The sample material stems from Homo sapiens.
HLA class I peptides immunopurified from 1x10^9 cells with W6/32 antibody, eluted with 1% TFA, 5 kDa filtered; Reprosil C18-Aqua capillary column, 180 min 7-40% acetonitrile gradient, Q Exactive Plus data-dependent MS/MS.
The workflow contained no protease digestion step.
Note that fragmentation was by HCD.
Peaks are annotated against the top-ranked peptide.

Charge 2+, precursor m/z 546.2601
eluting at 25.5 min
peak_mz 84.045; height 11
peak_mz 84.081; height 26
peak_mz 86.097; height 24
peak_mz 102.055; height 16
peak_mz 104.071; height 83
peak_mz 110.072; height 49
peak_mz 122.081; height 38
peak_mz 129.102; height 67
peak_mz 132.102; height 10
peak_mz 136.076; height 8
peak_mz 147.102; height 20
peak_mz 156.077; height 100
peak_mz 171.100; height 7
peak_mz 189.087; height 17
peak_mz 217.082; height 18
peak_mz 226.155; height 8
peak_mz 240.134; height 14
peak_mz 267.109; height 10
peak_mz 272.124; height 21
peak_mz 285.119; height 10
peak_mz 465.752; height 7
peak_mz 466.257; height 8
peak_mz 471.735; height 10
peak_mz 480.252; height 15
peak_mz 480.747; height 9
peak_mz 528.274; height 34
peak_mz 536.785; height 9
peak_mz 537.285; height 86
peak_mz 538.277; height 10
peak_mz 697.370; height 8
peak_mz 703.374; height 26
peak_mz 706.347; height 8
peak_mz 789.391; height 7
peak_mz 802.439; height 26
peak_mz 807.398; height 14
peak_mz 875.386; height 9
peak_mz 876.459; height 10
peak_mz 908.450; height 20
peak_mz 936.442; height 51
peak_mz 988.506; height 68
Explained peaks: {"156.077": "y1", "285.119": "y2", "706.347": "b6", "807.398": "b7", "936.442": "b8", "267.109": "y2-H2O", "789.391": "b7-H2O", "908.450": "a8", "84.045": "immonium E-H2O", "102.055": "immonium E", "110.072": "immonium H", "136.076": "immonium Y"}
Peptide: RDAVTYTEH
Probability: 85%
Competing matches: TSRLGYEEH (5%)
Different peptides fit this precursor.
Modifications: none
Error: +1.2 ppm
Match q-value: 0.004
Source protein: Histone H4 (H4C1, P62805)
Order taken from the database: R1-Y6